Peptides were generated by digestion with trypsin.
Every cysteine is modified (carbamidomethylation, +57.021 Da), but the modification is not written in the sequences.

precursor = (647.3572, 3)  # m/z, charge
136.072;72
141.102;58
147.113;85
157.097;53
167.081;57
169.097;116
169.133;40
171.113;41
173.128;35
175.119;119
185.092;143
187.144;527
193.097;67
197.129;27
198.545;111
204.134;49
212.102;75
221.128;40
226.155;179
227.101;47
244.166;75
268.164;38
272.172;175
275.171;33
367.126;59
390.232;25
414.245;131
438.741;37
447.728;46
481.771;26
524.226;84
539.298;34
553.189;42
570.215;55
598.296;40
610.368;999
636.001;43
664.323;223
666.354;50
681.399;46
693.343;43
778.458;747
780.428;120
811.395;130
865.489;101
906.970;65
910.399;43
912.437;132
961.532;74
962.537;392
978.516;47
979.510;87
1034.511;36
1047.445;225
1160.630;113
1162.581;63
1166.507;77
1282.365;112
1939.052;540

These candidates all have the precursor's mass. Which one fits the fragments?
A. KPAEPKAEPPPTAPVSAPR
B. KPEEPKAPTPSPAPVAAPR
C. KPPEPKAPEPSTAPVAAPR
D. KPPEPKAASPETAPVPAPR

KPEEPKAPTPSPAPVAAPR, choice B. Matched b and y ion counts: 3 for A, 13 for B, 6 for C and 3 for D.

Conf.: 99%
Assigned peaks: 610.368 = y6+; 778.458 = y8+; 962.537 = y10+; 226.155 = b2+; 272.172 = y2+; 185.092 = internal-PS; 414.245 = y4+; 780.428 = b7+; 175.119 = y1+; 169.097 = b3-H2O++; 1160.630 = y12+; 865.489 = y9+; 167.081 = internal-PS-H2O; 157.097 = internal-PS-CO; 978.516 = b9+; 227.101 = internal-PE; 681.399 = y7+; 171.113 = internal-VA; 169.133 = internal-PV-CO; 268.164 = internal-APV; 197.129 = internal-PV; 481.771 = y10++